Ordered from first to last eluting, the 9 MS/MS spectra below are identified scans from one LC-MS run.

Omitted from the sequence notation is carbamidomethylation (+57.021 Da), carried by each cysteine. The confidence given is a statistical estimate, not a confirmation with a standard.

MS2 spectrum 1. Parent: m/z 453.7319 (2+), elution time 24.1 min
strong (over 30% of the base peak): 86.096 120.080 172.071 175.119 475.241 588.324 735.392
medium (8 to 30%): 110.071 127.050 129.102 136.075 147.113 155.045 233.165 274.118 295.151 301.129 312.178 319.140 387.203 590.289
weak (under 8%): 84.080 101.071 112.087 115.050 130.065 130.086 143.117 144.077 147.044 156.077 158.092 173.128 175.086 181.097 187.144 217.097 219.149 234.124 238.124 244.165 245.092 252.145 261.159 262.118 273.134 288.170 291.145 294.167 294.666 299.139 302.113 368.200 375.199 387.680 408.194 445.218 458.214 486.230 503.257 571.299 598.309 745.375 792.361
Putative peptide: GNFLYHR (prob. 0.99)
Elemental formula: C42H59N13O10
Precursor mass error: -1.7 ppm
Bond coverage: 5 of 6
Measured neutral mass: 905.449 Da
Peak annotations: 175.119 [y1 +R]; 312.178 [y2 +H]; 475.241 [y3 +Y]; 588.324 [y4 +L]; 294.666 [y4^2]; 735.392 [y5 +F]; 368.200 [y5^2]; 172.071 [b2 +GN]; 319.140 [b3 +F]; 158.092 [y1-17]; 294.167 [y2-18]; 295.151 [y2-17]; 458.214 [y3-17]; 571.299 [y4-17]; 155.045 [b2-17]; 301.129 [b3-18]; 302.113 [b3-17]; 144.077 [a2]; 291.145 [a3]; 445.218 [prec-17^2]; 233.165 [internal-FL-28]; 234.124 [internal-NF-28]; 261.159 [internal-FL]; 262.118 [internal-NF]; 375.199 [internal-NFL]; 86.096 [Imm-L/I]; 110.071 [Imm-H]; 112.087 [Imm-R-17]; 120.080 [Imm-F]; 136.075 [Imm-Y]

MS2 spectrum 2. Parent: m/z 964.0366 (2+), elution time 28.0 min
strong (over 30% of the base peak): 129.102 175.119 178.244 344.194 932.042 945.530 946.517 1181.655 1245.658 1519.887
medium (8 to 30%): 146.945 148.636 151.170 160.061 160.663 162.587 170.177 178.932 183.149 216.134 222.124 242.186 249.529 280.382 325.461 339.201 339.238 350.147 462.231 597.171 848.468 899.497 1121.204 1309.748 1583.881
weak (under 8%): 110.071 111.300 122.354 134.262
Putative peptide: SKQPIKPTAEGM[+15.9949]LIIER (prob. 0.90)
Elemental formula: C84H147N23O26S
Precursor mass error: -1.1 ppm
Bond coverage: 4 of 16
Measured neutral mass: 1926.059 Da
Peak annotations: 175.119 [y1 +R]; 1245.658 [y11]; 1583.881 [y14 +PIK]; 216.134 [b2 +SK]; 344.194 [b3 +Q]; 1181.655 [y11-64]; 1309.748 [y12-64]; 1519.887 [y14-64]; 932.042 [prec-64^2]

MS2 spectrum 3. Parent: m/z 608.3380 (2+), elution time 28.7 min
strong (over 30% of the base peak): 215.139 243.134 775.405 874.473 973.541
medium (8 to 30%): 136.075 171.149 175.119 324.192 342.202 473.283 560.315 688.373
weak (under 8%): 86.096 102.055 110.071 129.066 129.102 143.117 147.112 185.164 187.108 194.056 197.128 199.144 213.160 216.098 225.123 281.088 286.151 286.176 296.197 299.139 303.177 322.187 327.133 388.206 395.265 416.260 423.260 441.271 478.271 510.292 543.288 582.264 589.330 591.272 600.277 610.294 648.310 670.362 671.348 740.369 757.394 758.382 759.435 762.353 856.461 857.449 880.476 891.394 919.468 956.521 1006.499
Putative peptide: EIVVSQSGIQR (prob. 0.99)
Elemental formula: C51H90N16O18
Precursor mass error: -0.4 ppm
Bond coverage: 9 of 10
Measured neutral mass: 1214.661 Da
Peak annotations: 175.119 [y1 +R]; 303.177 [y2 +Q]; 416.260 [y3 +I]; 473.283 [y4 +G]; 560.315 [y5 +S]; 688.373 [y6 +Q]; 775.405 [y7 +S]; 388.206 [y7^2]; 874.473 [y8 +V]; 973.541 [y9 +V]; 243.134 [b2 +EI]; 342.202 [b3 +V]; 441.271 [b4 +V]; 286.151 [y2-17]; 543.288 [y5-17]; 670.362 [y6-18]; 671.348 [y6-17]; 757.394 [y7-18]; 758.382 [y7-17]; 856.461 [y8-18]; 857.449 [y8-17]; 956.521 [y9-17]; 478.271 [y9-18^2]; 225.123 [b2-18]; 324.192 [b3-18]; 423.260 [b4-18]; 510.292 [b5-18]; 102.055 [a1]; 215.139 [a2]; 171.149 [internal-VV-28]; 185.164 [internal-IV-28]; 187.108 [internal-VS]; 199.144 [internal-VV]; 213.160 [internal-IV]; 216.098 [internal-SQ]; 286.176 [internal-VVS]; 86.096 [Imm-L/I]

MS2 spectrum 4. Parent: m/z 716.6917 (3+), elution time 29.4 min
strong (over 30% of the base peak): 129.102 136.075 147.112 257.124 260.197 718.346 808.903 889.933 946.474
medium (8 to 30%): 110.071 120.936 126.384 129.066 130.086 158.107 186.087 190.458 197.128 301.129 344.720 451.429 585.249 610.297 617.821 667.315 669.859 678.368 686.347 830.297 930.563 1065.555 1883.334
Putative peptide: AGQIYYDSGKDYNKDGILK (prob. 0.90)
Elemental formula: C96H146N24O32
Precursor mass error: -0.1 ppm
Bond coverage: 6 of 18
Source protein: TonB-dependent receptor (D2S45_06675, A0A425VP09)
Taxon: Prevotella intermedia
Measured neutral mass: 2147.053 Da
Peak annotations: 147.112 [y1 +K]; 260.197 [y2 +L]; 1065.555 [y9]; 889.933 [y15^2]; 946.474 [y16^2 +I]; 129.066 [b2 +AG]; 257.124 [b3 +Q]; 129.102 [y1-18]; 130.086 [y1-17]; 186.087 [internal-GQ]; 136.075 [Imm-Y]

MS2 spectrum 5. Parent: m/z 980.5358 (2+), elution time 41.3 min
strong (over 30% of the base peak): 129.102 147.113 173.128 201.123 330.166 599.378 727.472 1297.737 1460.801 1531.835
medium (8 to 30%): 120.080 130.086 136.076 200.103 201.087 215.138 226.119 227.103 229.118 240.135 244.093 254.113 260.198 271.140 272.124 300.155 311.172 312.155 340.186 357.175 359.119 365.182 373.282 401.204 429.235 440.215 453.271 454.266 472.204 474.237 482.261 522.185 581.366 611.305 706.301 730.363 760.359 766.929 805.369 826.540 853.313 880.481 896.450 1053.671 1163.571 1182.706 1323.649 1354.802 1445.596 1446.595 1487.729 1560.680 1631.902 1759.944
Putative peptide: TVEVAYDENLVKPELLK (prob. 0.99)
Elemental formula: C89H146N20O29
Precursor mass error: +0.3 ppm
Bond coverage: 13 of 16
Measured neutral mass: 1959.057 Da
Peak annotations: 147.113 [y1 +K]; 260.198 [y2 +L]; 373.282 [y3 +L]; 599.378 [y5 +PE]; 727.472 [y6 +K]; 826.540 [y7 +V]; 1053.671 [y9 +NL]; 1182.706 [y10 +E]; 1297.737 [y11 +D]; 1460.801 [y12 +Y]; 1531.835 [y13 +A]; 1759.944 [y15 +EV]; 880.481 [y15^2]; 201.123 [b2 +TV]; 330.166 [b3 +E]; 429.235 [b4 +V]; 129.102 [y1-18]; 130.086 [y1-17]; 581.366 [y5-18]; 312.155 [b3-18]; 482.261 [b5-18]; 760.359 [b7-18]; 173.128 [a2]; 227.103 [internal-PE]; 229.118 [internal-VE]; 244.093 [internal-EN]; 300.155 [internal-EVA]; 340.186 [internal-PEL]; 357.175 [internal-ENL]; 359.119 [internal-DEN]; 453.271 [internal-PELL]; 454.266 [internal-VKPE]; 472.204 [internal-DENL]; 522.185 [internal-YDEN]; 136.076 [Imm-Y]

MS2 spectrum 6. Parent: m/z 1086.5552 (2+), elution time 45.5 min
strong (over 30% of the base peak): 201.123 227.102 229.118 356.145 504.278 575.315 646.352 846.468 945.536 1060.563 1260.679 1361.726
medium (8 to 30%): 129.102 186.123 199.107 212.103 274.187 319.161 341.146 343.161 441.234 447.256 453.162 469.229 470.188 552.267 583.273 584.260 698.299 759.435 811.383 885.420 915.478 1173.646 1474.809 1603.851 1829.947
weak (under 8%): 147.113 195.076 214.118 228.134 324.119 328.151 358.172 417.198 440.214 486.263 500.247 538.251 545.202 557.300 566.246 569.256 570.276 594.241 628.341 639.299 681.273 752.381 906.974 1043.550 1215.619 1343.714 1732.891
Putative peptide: DINPEEITSLDVSIAAGKGDK (prob. 0.99)
Elemental formula: C92H154N24O36
Precursor mass error: +0.0 ppm
Bond coverage: 18 of 20
Measured neutral mass: 2171.096 Da
Peak annotations: 147.113 [y1 +K]; 319.161 [y3 +GD]; 447.256 [y4 +K]; 504.278 [y5 +G]; 575.315 [y6 +A]; 646.352 [y7 +A]; 759.435 [y8 +I]; 846.468 [y9 +S]; 945.536 [y10 +V]; 1060.563 [y11 +D]; 1173.646 [y12 +L]; 1260.679 [y13 +S]; 1361.726 [y14 +T]; 1474.809 [y15 +I]; 1603.851 [y16 +E]; 1732.891 [y17 +E]; 1829.947 [y18 +P]; 915.478 [y18^2]; 229.118 [b2 +DI]; 343.161 [b3 +N]; 440.214 [b4 +P]; 569.256 [b5 +E]; 698.299 [b6 +E]; 811.383 [b7 +I]; 129.102 [y1-18]; 486.263 [y5-18]; 557.300 [y6-18]; 628.341 [y7-18]; 1343.714 [y14-18]; 681.273 [b6-17]; 201.123 [a2]; 186.123 [internal-GK]; 199.107 [internal-PE-28]; 212.103 [internal-NP]; 227.102 [internal-PE]; 228.134 [internal-IN]; 341.146 [internal-NPE]; 356.145 [internal-PEE]; 358.172 [internal-GKGD]; 417.198 [internal-TSLD]; 469.229 [internal-PEEI]; 470.188 [internal-NPEE]; 570.276 [internal-PEEIT]

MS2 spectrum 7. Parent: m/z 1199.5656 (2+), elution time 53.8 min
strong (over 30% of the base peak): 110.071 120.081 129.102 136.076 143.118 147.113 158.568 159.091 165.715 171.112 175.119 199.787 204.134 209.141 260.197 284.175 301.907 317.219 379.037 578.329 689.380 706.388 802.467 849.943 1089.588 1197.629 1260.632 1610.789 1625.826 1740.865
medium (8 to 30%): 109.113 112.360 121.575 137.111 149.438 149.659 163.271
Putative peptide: AVETWADMNYQMGVLSDVAAVK (prob. 0.90)
Elemental formula: C105H164N26O34S2
Precursor mass error: -7.4 ppm
Bond coverage: 6 of 21
Measured neutral mass: 2397.117 Da
Peak annotations: 147.113 [y1 +K]; 317.219 [y3 +AV]; 689.380 [y7]; 802.467 [y8 +L]; 1089.588 [y11 +MGV]; 171.112 [b2 +AV]; 129.102 [y1-18]; 143.118 [a2]; 136.076 [Imm-Y]; 159.091 [Imm-W]

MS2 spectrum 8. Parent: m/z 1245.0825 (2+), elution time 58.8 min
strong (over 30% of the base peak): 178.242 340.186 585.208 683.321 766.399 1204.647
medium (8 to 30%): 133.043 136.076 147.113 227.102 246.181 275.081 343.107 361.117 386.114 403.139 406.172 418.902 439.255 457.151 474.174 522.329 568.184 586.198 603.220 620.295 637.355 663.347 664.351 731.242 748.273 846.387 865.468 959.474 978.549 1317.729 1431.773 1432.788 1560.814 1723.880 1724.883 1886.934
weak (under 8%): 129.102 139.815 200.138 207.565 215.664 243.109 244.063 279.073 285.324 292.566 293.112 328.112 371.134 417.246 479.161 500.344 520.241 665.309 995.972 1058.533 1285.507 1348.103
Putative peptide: EACNQYYENIPEIVEDYLVK (prob. 0.99)
Elemental formula: C111H165N25O38S
Precursor mass error: +1.5 ppm
Bond coverage: 14 of 19
Measured neutral mass: 2488.150 Da
Peak annotations: 147.113 [y1 +K]; 246.181 [y2 +V]; 522.329 [y4 +YL]; 637.355 [y5 +D]; 766.399 [y6 +E]; 865.468 [y7 +V]; 978.549 [y8 +I]; 1204.647 [y10 +PE]; 1317.729 [y11 +I]; 1431.773 [y12 +N]; 1560.814 [y13 +E]; 1723.880 [y14 +Y]; 1886.934 [y15 +Y]; 361.117 [b3 +EAC]; 603.220 [b5 +NQ]; 1285.507 [b10]; 129.102 [y1-18]; 343.107 [b3-18]; 457.151 [b4-18]; 585.208 [b5-18]; 586.198 [b5-17]; 748.273 [b6-18]; 227.102 [internal-PE]; 243.109 [internal-NQ]; 275.081 [internal-CN]; 293.112 [internal-YE]; 340.186 [internal-IPE]; 403.139 [internal-CNQ]; 406.172 [internal-NQY]; 439.255 [internal-PEIV]; 474.174 [internal-ACNQ]; 520.241 [internal-YENI]; 683.321 [internal-PEIVED]; 133.043 [Imm-C(cam)]; 136.076 [Imm-Y]; 1432.788 [y12 iso1]; 1724.883 [y14 iso1]

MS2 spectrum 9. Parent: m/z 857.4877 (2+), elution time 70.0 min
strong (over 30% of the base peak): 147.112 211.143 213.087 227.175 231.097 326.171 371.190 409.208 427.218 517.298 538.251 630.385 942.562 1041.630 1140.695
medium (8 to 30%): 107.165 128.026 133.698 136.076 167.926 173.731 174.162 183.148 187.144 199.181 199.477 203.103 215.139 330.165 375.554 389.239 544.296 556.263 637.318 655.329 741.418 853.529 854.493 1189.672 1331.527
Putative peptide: ETLTEVVAQILQEIK (prob. 0.99)
Elemental formula: C76H132N18O26
Precursor mass error: +2.8 ppm
Bond coverage: 8 of 14
Source protein: PF03932 family protein CutC (cutC, A0A2A6EE45)
Taxon: Prevotella intermedia
Measured neutral mass: 1712.961 Da
Peak annotations: 147.112 [y1 +K]; 389.239 [y3 +EI]; 517.298 [y4 +Q]; 630.385 [y5 +L]; 942.562 [y8 +AQI]; 1041.630 [y9 +V]; 1140.695 [y10 +V]; 231.097 [b2 +ET]; 854.493 [y7-17]; 213.087 [b2-18]; 326.171 [b3-18]; 427.218 [b4-18]; 556.263 [b5-18]; 655.329 [b6-18]; 203.103 [a2]; 187.144 [internal-TL-28]; 199.181 [internal-IL-28]; 215.139 [internal-TL]; 227.175 [internal-IL]; 330.165 [internal-TEV]; 371.190 [internal-LQE]

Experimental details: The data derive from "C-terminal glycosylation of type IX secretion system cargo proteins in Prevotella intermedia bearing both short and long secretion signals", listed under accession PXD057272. The sample originates from Prevotella intermedia ATCC 25611 = DSM 20706. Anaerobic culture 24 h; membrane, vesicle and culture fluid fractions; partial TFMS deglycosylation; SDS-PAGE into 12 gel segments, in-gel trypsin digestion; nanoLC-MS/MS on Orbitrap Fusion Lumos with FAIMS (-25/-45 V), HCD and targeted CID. The sample: strain: ATCC 25611; medium: brain-heart infusion and tryptic soy broth with hemin, vitamin K and cysteine; time: 24 h growth. Protein cleavage by trypsin. Note that the instrument was Orbitrap Fusion Lumos.